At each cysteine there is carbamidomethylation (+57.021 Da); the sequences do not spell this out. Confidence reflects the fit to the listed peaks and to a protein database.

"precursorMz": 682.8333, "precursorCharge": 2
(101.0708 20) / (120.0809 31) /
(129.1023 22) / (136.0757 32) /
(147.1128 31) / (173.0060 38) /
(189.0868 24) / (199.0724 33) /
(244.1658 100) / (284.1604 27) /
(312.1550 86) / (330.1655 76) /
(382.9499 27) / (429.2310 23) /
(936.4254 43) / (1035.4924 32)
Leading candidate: DTLVVESFDDPK 90%
Mods: none | Molecular formula: C60H93N13O23 | Monoisotopic mass: 1363.6507 Da | Precursor error: +1.0 ppm | Intensity explained: 78% | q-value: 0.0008 | Source protein: PsbP C-terminal domain-containing protein (THAPSDRAFT_7906, B8C7V4) | Residues: 86-97
Assigned peaks:
147.1128: y1
244.1658: y2
936.4254: y8
1035.4924: y9
330.1655: b3
429.2310: b4
129.1023: y1-18
199.0724: b2-18
312.1550: b3-18
189.0868: a2
120.0809: imm F

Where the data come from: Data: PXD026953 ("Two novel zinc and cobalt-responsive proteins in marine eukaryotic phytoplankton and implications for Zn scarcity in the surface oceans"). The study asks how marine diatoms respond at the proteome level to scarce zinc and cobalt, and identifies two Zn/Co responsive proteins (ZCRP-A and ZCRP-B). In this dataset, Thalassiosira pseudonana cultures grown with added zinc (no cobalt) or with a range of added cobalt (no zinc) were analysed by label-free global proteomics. Sample conditions: organism: Thalassiosira pseudonana; strain: CCMP1335; material: whole cells; treatment: zinc added (no cobalt); time: log phase; medium: EDTA-buffered trace metal seawater medium. Digestion of the proteins employed trypsin. The instrument used was Q Exactive.